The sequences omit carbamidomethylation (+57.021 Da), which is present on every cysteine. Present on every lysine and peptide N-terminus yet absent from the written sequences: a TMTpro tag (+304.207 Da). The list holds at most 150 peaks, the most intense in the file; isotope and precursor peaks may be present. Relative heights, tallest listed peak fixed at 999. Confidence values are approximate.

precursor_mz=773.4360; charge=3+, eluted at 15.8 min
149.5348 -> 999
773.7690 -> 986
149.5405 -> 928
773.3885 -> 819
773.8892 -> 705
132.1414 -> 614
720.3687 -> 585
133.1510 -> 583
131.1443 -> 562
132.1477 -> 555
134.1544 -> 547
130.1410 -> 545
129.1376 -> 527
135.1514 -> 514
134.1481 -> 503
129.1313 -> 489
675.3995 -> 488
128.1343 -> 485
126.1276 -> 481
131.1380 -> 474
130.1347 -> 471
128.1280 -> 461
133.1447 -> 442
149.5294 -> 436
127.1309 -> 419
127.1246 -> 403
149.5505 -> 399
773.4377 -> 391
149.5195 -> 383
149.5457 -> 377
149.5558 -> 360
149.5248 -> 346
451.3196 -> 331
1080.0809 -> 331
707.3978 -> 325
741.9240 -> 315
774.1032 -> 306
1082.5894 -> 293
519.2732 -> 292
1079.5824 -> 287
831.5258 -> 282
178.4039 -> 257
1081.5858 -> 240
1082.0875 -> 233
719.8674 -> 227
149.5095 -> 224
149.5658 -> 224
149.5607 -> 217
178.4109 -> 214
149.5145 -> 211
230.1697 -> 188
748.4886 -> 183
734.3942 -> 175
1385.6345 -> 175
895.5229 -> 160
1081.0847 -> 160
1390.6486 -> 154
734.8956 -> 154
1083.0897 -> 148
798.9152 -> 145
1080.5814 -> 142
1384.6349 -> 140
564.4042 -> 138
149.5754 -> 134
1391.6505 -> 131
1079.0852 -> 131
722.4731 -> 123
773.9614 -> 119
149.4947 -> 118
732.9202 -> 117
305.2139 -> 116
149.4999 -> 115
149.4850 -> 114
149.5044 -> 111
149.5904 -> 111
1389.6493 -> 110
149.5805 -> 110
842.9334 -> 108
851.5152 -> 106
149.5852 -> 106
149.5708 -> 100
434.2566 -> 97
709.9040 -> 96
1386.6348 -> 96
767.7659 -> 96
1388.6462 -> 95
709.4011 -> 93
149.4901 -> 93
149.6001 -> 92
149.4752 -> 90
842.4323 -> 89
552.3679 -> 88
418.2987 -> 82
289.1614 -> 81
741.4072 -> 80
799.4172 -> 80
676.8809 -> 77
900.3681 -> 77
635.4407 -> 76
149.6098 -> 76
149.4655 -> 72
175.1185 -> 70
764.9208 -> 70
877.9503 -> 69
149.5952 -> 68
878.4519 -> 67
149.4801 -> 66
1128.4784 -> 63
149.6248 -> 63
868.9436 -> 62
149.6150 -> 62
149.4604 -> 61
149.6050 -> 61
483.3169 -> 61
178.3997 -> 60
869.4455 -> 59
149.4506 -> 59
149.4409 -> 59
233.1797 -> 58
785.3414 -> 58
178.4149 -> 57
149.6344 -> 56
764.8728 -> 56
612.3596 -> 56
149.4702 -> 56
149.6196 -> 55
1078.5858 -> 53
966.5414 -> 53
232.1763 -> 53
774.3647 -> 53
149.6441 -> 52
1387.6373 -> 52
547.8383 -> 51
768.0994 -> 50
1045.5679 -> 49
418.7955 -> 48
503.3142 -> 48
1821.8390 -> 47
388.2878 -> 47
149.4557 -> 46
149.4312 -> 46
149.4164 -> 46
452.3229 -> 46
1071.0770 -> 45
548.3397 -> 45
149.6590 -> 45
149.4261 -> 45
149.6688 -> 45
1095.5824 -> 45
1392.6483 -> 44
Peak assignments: y1+ +K at 451.3196 | y2+ +L at 564.4042 | y3+ +A at 635.4407 | y4+ +S at 722.4731 | y5+ +E at 851.5152 | y6+ +D at 966.5414 | y7+ +E at 1095.5824 | b3++ +KVE at 483.3169 | b4++ +E at 547.8383 | b5++ +E at 612.3596 | b6++ +E at 676.8809 | b7++ +D at 734.3942 | b8++ +E at 798.9152 | b9++ +S at 842.4323 | b10++ +A at 877.9503 | b10-H2O++ at 868.9436 | p-NH3+++ at 767.7659 | p+++ at 773.4377 | cleaved tag at 305.2139 | tag reporter at 126.1276 | tag reporter at 127.1246 | tag reporter at 127.1309 | tag reporter at 128.1280 | tag reporter at 128.1343 | tag reporter at 129.1313 | tag reporter at 129.1376 | tag reporter at 130.1347 | tag reporter at 130.1410 | tag reporter at 131.1380 | tag reporter at 131.1443 | tag reporter at 132.1414 | tag reporter at 132.1477 | tag reporter at 133.1447 | tag reporter at 133.1510 | tag reporter at 134.1481 | tag reporter at 134.1544 | tag reporter at 135.1514 | y1+ iso1 at 452.3229 | b4++ iso1 at 548.3397 | b7++ iso1 at 734.8956 | p-NH3+++ iso1 at 768.0994 | p+++ iso1 at 773.7690 | p+++ iso2 at 774.1032 | b8++ iso1 at 799.4172 | b9++ iso1 at 842.9334 | b10-H2O++ iso1 at 869.4455 | b10++ iso1 at 878.4519
Candidate peptides:
* KVEEEEDESALK: 0.90
Modified residues: only the fixed ones
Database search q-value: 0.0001
Protein: DNA replication licensing factor MCM6 (MCM6, Q14566)
Neutral mass: 2317.286 Da
Residues whose order the peaks leave open: K1-E3

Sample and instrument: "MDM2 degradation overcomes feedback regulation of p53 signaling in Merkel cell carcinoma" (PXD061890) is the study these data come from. The origin of the sample is Homo sapiens. The sample was digested using trypsin. Instrument = Orbitrap Fusion Lumos; fragmentation = HCD.